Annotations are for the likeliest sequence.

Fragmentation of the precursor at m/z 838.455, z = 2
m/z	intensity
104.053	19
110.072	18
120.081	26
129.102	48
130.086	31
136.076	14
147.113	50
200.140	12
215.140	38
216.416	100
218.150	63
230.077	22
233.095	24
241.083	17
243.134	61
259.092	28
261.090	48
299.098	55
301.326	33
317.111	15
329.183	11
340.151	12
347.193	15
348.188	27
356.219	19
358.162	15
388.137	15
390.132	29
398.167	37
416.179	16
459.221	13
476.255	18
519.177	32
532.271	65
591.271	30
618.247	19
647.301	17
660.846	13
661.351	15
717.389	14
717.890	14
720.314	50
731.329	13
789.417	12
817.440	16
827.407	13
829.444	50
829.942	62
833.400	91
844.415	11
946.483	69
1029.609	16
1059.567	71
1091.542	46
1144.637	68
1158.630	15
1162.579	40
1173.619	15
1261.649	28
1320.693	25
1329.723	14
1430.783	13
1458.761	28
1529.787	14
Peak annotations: 147.113: y1; 218.150: y2; 347.193: y3; 532.271: y5; 647.301: y6; 1173.619: y11; 1320.693: y12; 660.846: y12(2+); 717.389: y13(2+); 243.134: b2; 356.219: b3; 661.351: b6; 1029.609: b9; 1144.637: b10; 1329.723: b12; 1458.761: b13; 1529.787: b14; 129.102: y1-18; 130.086: y1-17; 200.140: y2-18; 329.183: y3-18; 215.140: a2; 829.444: prec-18(2+); 829.942: prec-17(2+); 120.081: F immonium; 717.890: y13(2+) M+1
Top hit: ELIFSARVLDGQEAK
ID confidence: 99%
Calculated monoisotopic mass: 1674.8941 Da | Bond coverage: 9 of 14 | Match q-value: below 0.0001 | Source protein: Methylglutaconyl-CoA hydratase, mitochondrial (Auh, Q9JLZ3) | Protein positions: 210-224 | Order not fixed by the main ion series: E1-L2, S5-A6, R7-L9, G11-Q12

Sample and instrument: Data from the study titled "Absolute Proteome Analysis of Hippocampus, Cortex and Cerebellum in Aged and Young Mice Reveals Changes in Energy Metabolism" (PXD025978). Organism: Mus musculus. Recorded for this sample: strain: C57BL/10J; extract: SDS lysate, MED FASP LysC and trypsin digest. Proteolysis: trypsin. Fragmentation: HCD; instrument: Q Exactive HF.